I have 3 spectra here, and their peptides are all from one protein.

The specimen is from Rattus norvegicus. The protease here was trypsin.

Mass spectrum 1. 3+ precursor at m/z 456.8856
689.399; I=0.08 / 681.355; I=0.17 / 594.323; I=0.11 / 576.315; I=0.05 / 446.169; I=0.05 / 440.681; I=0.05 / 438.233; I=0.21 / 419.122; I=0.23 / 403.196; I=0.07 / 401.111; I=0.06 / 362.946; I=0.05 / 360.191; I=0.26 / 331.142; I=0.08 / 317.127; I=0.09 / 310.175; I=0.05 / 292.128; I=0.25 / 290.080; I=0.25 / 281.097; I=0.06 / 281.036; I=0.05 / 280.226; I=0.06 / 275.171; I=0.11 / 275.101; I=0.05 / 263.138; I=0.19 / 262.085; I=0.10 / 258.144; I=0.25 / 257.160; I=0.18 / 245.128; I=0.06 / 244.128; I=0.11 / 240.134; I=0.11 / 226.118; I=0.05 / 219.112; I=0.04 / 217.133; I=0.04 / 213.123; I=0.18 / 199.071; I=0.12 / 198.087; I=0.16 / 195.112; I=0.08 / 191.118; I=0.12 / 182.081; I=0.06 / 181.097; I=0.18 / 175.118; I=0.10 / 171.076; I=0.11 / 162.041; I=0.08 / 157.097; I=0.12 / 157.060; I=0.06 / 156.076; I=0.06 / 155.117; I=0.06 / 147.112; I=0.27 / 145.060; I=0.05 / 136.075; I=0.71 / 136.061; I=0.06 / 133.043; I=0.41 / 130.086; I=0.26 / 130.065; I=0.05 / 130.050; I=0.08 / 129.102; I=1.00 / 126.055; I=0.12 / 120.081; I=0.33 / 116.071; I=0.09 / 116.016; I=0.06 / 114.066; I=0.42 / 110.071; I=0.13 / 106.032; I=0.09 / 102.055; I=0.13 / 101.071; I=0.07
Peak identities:
imm. Q	101.071
imm. E	102.055
a2	129.102
y1-17	130.086
imm. C(cam)	133.043
imm. Y	136.075
y1	147.112
b2	157.097
internal-SGV-18	226.118
internal-SGV	244.128
y2-18	257.160
y2-17	258.144
y2	275.171
b3	317.127
internal-C(cam)EE-18	401.111
internal-C(cam)EE	419.122
y3	438.233
b4	446.169
y5	594.323
y6	681.355
Rank 1: GVC(cam)EEISGVYQK (confidence 99%)

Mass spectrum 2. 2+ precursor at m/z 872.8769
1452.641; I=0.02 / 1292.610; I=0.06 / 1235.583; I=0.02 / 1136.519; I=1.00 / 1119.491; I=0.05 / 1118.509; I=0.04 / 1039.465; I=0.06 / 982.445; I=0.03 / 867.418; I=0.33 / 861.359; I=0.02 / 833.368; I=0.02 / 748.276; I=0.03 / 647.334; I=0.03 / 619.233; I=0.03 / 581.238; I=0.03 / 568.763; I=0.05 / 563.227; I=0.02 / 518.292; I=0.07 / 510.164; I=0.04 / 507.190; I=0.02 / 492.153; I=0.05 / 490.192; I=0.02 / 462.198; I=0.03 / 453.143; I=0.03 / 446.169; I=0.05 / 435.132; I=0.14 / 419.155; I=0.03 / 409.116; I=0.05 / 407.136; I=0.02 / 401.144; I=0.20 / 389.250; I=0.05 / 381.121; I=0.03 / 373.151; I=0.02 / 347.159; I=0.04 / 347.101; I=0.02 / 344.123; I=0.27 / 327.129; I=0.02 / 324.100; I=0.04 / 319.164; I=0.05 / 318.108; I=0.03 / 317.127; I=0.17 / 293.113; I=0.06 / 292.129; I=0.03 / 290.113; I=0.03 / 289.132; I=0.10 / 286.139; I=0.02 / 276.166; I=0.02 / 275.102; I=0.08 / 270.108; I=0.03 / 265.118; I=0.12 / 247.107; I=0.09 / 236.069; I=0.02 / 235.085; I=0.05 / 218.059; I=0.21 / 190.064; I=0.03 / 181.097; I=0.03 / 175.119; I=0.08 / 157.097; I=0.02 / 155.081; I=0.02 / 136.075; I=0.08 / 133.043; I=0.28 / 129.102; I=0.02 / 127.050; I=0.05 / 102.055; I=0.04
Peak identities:
a1	102.055
internal-GV-28	129.102
imm. C(cam)	133.043
imm. Y	136.075
internal-PG	155.081
internal-GV	157.097
y1	175.119
internal-C(cam)G-28	190.064
internal-C(cam)G	218.059
a2	265.118
internal-PGD	270.108
b2-18	275.102
y2	276.166
b2	293.113
internal-C(cam)GV	317.127
internal-YC(cam)	324.100
internal-PGDG	327.129
internal-YC(cam)G	381.121
y3	389.250
b3-18	435.132
b3	453.143
internal-PGDGY	490.192
b4-18	492.153
b4	510.164
y4	518.292
y10(2+)	568.763
internal-PGDGYE	619.233
y5	647.334
y7	867.418
y8	982.445
y9	1039.465
y10-18	1118.509
y10-17	1119.491
y10	1136.519
y11	1235.583
y12	1292.610
y13	1452.641
Rank 1: EYC(cam)GVPGDGYEELTR (confidence 99%)

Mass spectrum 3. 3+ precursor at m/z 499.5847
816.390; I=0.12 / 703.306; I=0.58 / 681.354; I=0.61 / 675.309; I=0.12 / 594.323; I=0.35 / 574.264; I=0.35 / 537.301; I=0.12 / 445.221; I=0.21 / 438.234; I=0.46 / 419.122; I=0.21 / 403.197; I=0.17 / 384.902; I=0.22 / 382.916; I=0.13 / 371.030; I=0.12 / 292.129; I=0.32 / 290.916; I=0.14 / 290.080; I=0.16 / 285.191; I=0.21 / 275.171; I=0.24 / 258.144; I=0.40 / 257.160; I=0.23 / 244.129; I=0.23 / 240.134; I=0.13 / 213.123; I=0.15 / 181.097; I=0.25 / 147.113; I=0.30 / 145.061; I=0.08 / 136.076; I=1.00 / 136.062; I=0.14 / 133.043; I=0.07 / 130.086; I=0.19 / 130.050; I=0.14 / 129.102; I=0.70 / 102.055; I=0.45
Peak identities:
imm. E	102.055
y1-18	129.102
y1-17	130.086
imm. C(cam)	133.043
imm. Y	136.076
internal-SG	145.061
y1	147.113
internal-SGV	244.129
y2-18	257.160
y2-17	258.144
y2	275.171
b3	285.191
internal-C(cam)E	290.080
internal-YQ	292.129
internal-C(cam)EE	419.122
y3	438.234
b4	445.221
y4	537.301
b5	574.264
y5	594.323
a6	675.309
y6	681.354
b6	703.306
b7	816.390
Rank 1: KGVC(cam)EEISGVYQK (confidence 99%)

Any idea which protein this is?
Protein AMBP (Ambp, Q64240).

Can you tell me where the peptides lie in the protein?
KGVCEEISGVYQK (87-99), GVCEEISGVYQK (88-99), EYCGVPGDGYEELTR (334-348).

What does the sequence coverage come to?
28 of 349 residues; coverage 8%.